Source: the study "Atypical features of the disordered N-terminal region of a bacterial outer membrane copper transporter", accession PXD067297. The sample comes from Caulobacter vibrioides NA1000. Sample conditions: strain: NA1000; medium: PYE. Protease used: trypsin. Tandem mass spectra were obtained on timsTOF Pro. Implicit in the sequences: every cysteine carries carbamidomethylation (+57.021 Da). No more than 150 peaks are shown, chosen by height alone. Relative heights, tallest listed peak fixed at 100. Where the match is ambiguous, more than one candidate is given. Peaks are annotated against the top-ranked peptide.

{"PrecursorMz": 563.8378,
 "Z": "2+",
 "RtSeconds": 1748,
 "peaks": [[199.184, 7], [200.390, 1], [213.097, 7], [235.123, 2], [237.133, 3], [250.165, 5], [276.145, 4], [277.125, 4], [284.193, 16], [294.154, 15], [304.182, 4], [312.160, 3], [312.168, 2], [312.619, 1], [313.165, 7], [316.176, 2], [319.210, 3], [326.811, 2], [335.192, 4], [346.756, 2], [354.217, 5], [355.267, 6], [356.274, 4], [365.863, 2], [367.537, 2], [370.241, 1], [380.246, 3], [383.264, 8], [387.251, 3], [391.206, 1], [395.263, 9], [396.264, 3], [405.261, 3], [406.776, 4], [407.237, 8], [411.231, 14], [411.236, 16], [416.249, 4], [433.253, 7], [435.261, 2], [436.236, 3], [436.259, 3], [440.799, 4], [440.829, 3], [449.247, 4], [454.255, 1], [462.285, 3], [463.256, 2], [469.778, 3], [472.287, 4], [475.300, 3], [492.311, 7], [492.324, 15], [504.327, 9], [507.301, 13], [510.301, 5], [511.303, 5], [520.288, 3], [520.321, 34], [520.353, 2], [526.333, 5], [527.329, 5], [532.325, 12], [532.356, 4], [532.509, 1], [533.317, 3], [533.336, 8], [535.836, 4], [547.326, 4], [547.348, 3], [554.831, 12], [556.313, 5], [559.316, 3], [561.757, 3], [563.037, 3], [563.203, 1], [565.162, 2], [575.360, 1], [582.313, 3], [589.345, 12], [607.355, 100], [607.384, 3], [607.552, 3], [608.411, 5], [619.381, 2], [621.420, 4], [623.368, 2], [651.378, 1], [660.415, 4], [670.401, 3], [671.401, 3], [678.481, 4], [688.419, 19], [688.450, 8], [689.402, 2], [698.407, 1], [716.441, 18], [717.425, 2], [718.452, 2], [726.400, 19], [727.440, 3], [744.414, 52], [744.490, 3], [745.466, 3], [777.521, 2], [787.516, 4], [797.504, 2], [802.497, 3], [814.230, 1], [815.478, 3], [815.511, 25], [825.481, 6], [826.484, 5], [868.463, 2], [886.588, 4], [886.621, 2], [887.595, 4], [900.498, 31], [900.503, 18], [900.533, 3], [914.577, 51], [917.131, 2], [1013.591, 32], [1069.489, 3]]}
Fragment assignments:
m/z 213.097: y2
m/z 312.168: y3
m/z 411.236: y4
m/z 510.301: y5
m/z 607.355: y6
m/z 304.182: y6^2+
m/z 744.414: y7
m/z 900.503: y9
m/z 1013.591: y10
m/z 507.301: y10^2+
m/z 284.193: b3
m/z 383.264: b4
m/z 520.321: b5
m/z 716.441: b7
m/z 815.511: b8
m/z 914.577: b9
m/z 294.154: y3-H2O
m/z 797.504: b8-H2O
m/z 199.184: a2
m/z 355.267: a4
m/z 492.324: a5
m/z 688.450: a7
m/z 787.516: a8
m/z 886.588: a9
m/z 554.831: prec-H2O^2+
m/z 237.133: int. VH
m/z 391.206: int. GVHP
m/z 395.263: int. PVVV
m/z 407.237: int. LGVH
m/z 433.253: int. VHPV
m/z 532.325: int. PVVVH
m/z 396.264: int. PVVV 13C
m/z 887.595: a9 13C
Matches:
1) LLGVHPVVVHG - firm
Modified residues: none; Error: -4.3 ppm; Observed mass: 1125.661 Da; Specificity: one end was not made by the enzyme